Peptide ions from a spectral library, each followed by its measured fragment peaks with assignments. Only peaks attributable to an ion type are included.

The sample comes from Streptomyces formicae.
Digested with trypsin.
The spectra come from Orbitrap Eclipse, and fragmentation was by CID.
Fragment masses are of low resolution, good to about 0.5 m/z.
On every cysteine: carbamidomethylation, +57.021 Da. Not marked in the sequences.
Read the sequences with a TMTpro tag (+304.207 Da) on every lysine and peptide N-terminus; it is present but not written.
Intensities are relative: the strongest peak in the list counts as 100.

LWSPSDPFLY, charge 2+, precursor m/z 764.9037
[295.1,2] y2
[539.3,15] y4
[540.2,1] y4 isotope
[604.4,11] b2
[654.3,2] y5
[674.5,100] b3-NH3 or b9²⁺
[691.4,13] b3
[755.9,3] p-H2O²⁺
[838.5,9] y7
[875.5,3] b5
[925.4,7] y8
[990.5,26] b6
[991.4,3] b6 isotope
[1234.6,10] b8
[1235.6,1] b8 isotope
P(correct): 0.99